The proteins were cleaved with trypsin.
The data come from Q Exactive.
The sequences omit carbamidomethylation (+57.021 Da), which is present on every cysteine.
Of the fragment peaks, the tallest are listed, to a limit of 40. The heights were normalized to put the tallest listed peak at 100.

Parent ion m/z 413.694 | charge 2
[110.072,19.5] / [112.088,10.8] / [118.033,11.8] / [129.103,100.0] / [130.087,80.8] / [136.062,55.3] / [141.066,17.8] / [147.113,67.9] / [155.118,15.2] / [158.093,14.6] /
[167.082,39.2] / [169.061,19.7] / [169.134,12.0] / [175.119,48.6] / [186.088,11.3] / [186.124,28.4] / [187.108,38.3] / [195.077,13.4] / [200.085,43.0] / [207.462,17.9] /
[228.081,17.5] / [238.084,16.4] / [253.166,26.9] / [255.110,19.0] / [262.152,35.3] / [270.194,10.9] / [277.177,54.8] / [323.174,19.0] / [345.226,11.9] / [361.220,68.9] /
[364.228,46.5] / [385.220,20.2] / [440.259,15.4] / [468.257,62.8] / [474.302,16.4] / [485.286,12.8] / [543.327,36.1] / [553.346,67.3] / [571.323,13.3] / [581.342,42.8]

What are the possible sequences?
ANS[+79.9663]IVSR
Assignment confidence: 0.99

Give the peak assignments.
| m/z | ion |
|---|---|
| 175.119 | y1 |
| 262.152 | y2 |
| 361.220 | y3 |
| 474.302 | y4 |
| 186.088 | b2 |
| 543.327 | y5-H3PO4 |
| 169.061 | b2-NH3 |
| 255.110 | b3-H3PO4 |
| 158.093 | a2 |
| 112.088 | immonium R-NH3 |

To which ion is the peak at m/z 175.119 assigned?
Ion: y1. m/z: 175.119. Corresponds to the last residue (R), charge 1+.